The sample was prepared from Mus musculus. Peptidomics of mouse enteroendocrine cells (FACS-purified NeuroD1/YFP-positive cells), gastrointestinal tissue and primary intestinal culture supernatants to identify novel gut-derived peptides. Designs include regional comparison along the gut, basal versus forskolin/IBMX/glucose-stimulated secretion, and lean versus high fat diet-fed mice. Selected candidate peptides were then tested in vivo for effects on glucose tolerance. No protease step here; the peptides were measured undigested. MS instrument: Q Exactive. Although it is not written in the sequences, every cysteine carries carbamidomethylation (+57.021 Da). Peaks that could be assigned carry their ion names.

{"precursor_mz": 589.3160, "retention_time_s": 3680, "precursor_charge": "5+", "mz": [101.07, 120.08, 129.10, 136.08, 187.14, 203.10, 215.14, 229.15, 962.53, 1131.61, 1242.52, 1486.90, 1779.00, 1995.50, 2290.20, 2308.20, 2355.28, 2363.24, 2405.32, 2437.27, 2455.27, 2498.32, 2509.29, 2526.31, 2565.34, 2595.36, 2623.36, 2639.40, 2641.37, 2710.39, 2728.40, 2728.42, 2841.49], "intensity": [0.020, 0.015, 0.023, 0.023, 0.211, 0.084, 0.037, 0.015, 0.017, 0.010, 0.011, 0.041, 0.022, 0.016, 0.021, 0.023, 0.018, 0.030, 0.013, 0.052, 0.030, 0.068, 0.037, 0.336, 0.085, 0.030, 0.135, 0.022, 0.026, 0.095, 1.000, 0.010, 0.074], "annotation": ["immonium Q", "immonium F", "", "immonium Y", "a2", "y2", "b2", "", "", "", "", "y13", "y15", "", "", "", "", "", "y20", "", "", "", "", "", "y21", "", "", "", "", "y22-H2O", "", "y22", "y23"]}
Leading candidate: TIYCQNRVEYEKRVRAQAKKFAPS
Confidence: highly likely
Theoretical neutral mass: 2941.5345 Da
Share of listed intensity explained: 28%
Cleavages seen: 7 of 23
From protein: SUMO-conjugating enzyme UBC9 (Ube2i, P63280)
Location: 135-158
Taxon: Mus musculus
Neutral mass: 2941.544 Da
Stretches of unproven order: Q5-E9, Y10-E11, K12-A22, P23-S24